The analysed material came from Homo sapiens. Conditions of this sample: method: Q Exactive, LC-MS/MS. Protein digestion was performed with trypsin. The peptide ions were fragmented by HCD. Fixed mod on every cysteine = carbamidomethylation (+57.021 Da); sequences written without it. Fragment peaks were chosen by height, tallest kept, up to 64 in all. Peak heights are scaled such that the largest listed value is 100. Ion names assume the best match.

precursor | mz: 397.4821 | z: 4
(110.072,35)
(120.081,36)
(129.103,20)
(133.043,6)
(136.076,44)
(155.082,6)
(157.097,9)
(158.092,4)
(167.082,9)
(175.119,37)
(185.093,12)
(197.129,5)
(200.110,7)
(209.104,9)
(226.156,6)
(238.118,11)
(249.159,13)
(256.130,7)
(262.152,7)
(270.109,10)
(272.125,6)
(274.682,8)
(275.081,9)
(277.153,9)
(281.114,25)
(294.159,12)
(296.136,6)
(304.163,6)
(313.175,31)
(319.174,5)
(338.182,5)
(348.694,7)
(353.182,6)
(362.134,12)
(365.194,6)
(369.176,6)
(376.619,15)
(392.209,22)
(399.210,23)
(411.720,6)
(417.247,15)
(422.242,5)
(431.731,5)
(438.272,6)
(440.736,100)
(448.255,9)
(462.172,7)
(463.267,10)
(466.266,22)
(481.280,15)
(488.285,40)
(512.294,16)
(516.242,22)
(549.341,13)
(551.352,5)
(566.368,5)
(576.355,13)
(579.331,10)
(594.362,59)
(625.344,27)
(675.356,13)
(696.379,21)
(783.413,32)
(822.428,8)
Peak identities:
110.07 → H immonium
155.08 → internal PG
157.10 → internal PS-CO
158.09 → y1-NH3
167.08 → internal PS-H2O
175.12 → y1
185.09 → internal PS
209.10 → internal AH
226.16 → b2
238.12 → internal PGT-H2O
256.13 → internal PGT
294.16 → y8+++
296.14 → internal SAH
304.16 → y2
313.18 → y5++
348.69 → y6++
353.18 → internal PPGT
392.21 → y7++
417.25 → y3
422.24 → y12+++
431.73 → y8-H2O++
440.74 → y8++
463.27 → b5-H2O
466.27 → internal PPGTL
481.28 → b5
488.29 → y4
566.37 → a6
576.36 → b6-H2O
594.36 → b6
625.34 → y5
696.38 → y6
783.41 → y7
Rank 1: KPPGTLLPSAHAIER (99%)
Observed mass: 1585.899 Da
Stretches of unproven order: K1-P2, G4-T5